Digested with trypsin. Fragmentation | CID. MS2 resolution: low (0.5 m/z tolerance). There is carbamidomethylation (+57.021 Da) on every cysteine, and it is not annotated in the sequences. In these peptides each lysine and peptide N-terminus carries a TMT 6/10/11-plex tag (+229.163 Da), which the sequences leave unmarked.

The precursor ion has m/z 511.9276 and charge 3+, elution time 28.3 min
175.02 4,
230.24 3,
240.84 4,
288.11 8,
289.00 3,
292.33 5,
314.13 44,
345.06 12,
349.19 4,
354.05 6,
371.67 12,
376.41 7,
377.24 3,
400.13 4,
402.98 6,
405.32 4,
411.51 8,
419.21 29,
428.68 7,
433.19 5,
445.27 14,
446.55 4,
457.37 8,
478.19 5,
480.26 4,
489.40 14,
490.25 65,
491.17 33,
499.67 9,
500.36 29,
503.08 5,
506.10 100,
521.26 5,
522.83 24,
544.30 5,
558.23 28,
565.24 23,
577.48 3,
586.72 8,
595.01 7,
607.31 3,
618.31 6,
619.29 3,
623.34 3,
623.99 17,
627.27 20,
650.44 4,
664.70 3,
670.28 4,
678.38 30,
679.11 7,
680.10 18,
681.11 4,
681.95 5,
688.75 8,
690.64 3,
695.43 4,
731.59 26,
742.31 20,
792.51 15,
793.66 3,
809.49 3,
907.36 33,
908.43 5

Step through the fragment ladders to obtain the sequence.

Precursor m/z 511.9276 at 3+ works out to 1532.761 Da neutral mass.

Reading the y ions from the C-terminus, with water plus a proton (19.018) as the start:
y1 175.02: +156.00 = R
y2 288.11: +113.09 = L/I
y3 419.21: +131.10 = M
y4 490.25: +71.04 = A
y5 627.27: +137.02 = H
y6 742.31: +115.04 = D
Last y ion to whole peptide (MH+): 791.46 = a stretch that the mass alone does not identify

Beginning at a proton (1.007), read the b ions from the N-terminus:
b1 345.06: +344.05 = D with the terminal +229.16
b3 565.24: +220.18 = possibly G + Y
b4 678.38: +113.14 = L/I
b5 792.51: +114.13 = N
b6 907.36: +114.85 = D

These singly charged ions give only part of the sequence: D[220.18 Da]LNDHAMLR. Mass does not tell L from I, so L stands for either.

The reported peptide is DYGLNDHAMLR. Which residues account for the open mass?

220.18: YG, 220.085 by calculation
The whole peptide comes to 1532.761 Da, against 1532.761 measured.

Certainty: firm
Annotated peaks: {"y1+": 175.02, "y2+": 288.11, "y5++": 314.13, "b1+": 345.06, "y6++": 371.67, "y3+": 419.21, "y7++": 428.68, "b6-H2O++": 445.27, "a2+": 480.26, "y4+": 490.25, "p-H2O+++": 506.10, "b7++": 522.83, "b8++": 558.23, "b3+": 565.24, "b9++": 623.99, "y5+": 627.27, "b4+": 678.38, "b10++": 680.10, "y6+": 742.31, "b5+": 792.51, "b5+ isotope": 793.66, "b6+": 907.36, "b6+ isotope": 908.43}